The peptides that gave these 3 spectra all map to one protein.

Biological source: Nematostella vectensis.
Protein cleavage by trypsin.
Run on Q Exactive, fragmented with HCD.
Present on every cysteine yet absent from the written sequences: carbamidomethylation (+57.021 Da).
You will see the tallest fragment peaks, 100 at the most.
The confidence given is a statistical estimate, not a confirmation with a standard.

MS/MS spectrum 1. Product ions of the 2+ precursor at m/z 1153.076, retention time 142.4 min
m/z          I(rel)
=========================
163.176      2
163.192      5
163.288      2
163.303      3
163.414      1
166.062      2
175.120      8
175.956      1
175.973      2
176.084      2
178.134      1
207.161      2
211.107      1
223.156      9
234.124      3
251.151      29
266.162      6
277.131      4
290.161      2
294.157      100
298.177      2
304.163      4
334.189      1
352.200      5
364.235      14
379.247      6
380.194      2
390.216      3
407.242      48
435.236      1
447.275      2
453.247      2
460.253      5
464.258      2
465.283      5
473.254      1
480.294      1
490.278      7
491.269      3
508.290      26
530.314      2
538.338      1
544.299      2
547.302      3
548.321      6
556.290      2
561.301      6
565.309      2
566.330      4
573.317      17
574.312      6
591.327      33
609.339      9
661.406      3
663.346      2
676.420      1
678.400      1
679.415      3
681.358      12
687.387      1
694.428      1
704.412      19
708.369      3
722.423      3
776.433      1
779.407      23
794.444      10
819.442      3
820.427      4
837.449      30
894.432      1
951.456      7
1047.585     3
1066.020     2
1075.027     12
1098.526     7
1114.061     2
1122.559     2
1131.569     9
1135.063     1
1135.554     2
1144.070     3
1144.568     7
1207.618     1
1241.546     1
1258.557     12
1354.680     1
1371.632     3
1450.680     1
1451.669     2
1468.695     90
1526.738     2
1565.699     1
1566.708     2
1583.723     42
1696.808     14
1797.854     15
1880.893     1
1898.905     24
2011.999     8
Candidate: [Carbamyl]-LHLTTIDPICFGDAFTGVER
ID confidence: 90%
Assigned peaks:
| m/z | ion |
|---|---|
| 175.120 | y1+ |
| 304.163 | y2+ |
| 460.253 | y4+ |
| 561.301 | y5+ |
| 708.369 | y6+ |
| 779.407 | y7+ |
| 894.432 | y8+ |
| 951.456 | y9+ |
| 1098.526 | y10+ |
| 1258.557 | y11+ |
| 1371.632 | y12+ |
| 1468.695 | y13+ |
| 1583.723 | y14+ |
| 1696.808 | y15+ |
| 1797.854 | y16+ |
| 1898.905 | y17+ |
| 2011.999 | y18+ |
| 1075.027 | y19++ |
| 294.157 | b2+ |
| 407.242 | b3+ |
| 508.290 | b4+ |
| 609.339 | b5+ |
| 722.423 | b6+ |
| 837.449 | b7+ |
| 1047.585 | b9+ |
| 1207.618 | b10+ |
| 1354.680 | b11+ |
| 1526.738 | b13+ |
| 1066.020 | b19++ |
| 1450.680 | y13-H2O+ |
| 1451.669 | y13-NH3+ |
| 1565.699 | y14-H2O+ |
| 1566.708 | y14-NH3+ |
| 1880.893 | y17-H2O+ |
| 490.278 | b4-H2O+ |
| 591.327 | b5-H2O+ |
| 704.412 | b6-H2O+ |
| 819.442 | b7-H2O+ |
| 266.162 | a2+ |
| 379.247 | a3+ |
| 480.294 | a4+ |
| 694.428 | a6+ |
| 1144.070 | p-H2O++ |
| 1144.568 | p-NH3++ |
| 223.156 | HL-CO internal |
| 251.151 | HL internal |
| 334.189 | HLT-H2O internal |
| 352.200 | HLT internal |
| 453.247 | HLTT internal |

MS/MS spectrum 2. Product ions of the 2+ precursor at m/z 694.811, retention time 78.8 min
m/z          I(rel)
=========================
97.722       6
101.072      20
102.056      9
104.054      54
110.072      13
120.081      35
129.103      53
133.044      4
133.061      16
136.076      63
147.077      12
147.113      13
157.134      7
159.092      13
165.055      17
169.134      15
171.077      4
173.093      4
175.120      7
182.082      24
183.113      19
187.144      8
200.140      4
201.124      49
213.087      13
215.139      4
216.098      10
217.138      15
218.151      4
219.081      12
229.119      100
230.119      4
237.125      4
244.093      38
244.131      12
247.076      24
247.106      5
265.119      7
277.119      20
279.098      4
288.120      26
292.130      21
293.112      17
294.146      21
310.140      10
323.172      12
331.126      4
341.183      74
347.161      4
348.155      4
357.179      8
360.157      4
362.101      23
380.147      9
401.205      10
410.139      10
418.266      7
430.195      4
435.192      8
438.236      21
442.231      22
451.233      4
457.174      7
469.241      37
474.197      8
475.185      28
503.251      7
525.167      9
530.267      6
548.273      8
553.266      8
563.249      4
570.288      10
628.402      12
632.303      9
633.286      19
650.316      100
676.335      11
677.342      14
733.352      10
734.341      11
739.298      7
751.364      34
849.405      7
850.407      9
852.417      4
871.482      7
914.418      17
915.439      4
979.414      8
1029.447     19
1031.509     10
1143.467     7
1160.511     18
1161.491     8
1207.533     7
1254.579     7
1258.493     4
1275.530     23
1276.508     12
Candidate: IDMDYTPDKQY
ID confidence: 99%
Assigned peaks:
| m/z | ion |
|---|---|
| 182.082 | y1+ |
| 310.140 | y2+ |
| 438.236 | y3+ |
| 553.266 | y4+ |
| 650.316 | y5+ |
| 751.364 | y6+ |
| 914.418 | y7+ |
| 1029.447 | y8+ |
| 1275.530 | y10+ |
| 229.119 | b2+ |
| 360.157 | b3+ |
| 475.185 | b4+ |
| 739.298 | b6+ |
| 1207.533 | b10+ |
| 292.130 | y2-H2O+ |
| 293.112 | y2-NH3+ |
| 632.303 | y5-H2O+ |
| 633.286 | y5-NH3+ |
| 733.352 | y6-H2O+ |
| 734.341 | y6-NH3+ |
| 1143.467 | y9-NH3+ |
| 1258.493 | y10-NH3+ |
| 457.174 | b4-H2O+ |
| 201.124 | a2+ |
| 213.087 | PD internal |
| 219.081 | DM-CO internal |
| 237.125 | YT-CO internal |
| 244.131 | DK internal |
| 247.076 | DM internal |
| 247.106 | YT-H2O internal |
| 265.119 | YT internal |
| 279.098 | DY internal |
| 341.183 | PDK internal |
| 362.101 | DMD internal |
| 380.147 | DYT internal |
| 410.139 | MDY internal |
| 442.231 | TPDK internal |
| 469.241 | PDKQ internal |
| 525.167 | DMDY internal |
| 101.072 | Imm-Q |
| 104.054 | Imm-M |
| 136.076 | Imm-Y |

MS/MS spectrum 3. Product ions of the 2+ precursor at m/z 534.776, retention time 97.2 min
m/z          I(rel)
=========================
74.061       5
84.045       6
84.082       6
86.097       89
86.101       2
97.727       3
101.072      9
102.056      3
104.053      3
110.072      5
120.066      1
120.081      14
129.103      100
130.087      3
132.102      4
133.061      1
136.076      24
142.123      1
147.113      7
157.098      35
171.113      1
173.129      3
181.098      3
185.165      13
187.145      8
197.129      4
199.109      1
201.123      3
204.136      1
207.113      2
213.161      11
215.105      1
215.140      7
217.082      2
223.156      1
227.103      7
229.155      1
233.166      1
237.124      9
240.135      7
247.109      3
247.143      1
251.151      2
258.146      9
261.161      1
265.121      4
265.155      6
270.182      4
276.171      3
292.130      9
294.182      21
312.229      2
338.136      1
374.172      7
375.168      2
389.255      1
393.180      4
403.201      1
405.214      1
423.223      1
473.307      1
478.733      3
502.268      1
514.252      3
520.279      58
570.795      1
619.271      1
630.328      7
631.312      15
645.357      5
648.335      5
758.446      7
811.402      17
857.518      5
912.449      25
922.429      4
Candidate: [Carbamyl]-ITYQPEFK
ID confidence: 90%
Assigned peaks:
| m/z | ion |
|---|---|
| 147.113 | y1+ |
| 294.182 | y2+ |
| 423.223 | y3+ |
| 520.279 | y4+ |
| 648.335 | y5+ |
| 811.402 | y6+ |
| 912.449 | y7+ |
| 157.098 | b1+ |
| 258.146 | b2+ |
| 922.429 | b7+ |
| 130.087 | y1-NH3+ |
| 276.171 | y2-H2O+ |
| 405.214 | y3-H2O+ |
| 502.268 | y4-H2O+ |
| 630.328 | y5-H2O+ |
| 631.312 | y5-NH3+ |
| 240.135 | b2-H2O+ |
| 403.201 | b3-H2O+ |
| 129.103 | a1+ |
| 199.109 | PE-CO internal |
| 227.103 | PE internal |
| 237.124 | TY-CO internal |
| 247.109 | TY-H2O internal |
| 265.121 | TY internal |
| 292.130 | YQ internal |
| 374.172 | PEF internal |
| 375.168 | TYQ-H2O internal |
| 393.180 | TYQ internal |
| 74.061 | Imm-T |
| 84.045 | Imm-E-H2O |
| 84.082 | Imm-K-NH3 |
| 86.097 | Imm-L/I |
| 101.072 | Imm-Q |
| 102.056 | Imm-E |
| 120.081 | Imm-F |
| 136.076 | Imm-Y |

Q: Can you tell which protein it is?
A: Vitellogenin (NEMVEDRAFT_v1g205229, A7S177).

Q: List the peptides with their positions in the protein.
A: ITYQPEFK (527-534), IDMDYTPDKQY (995-1005), LHLTTIDPICFGDAFTGVER (1059-1078).

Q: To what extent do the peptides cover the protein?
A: They cover 39 of 1488 residues (3%).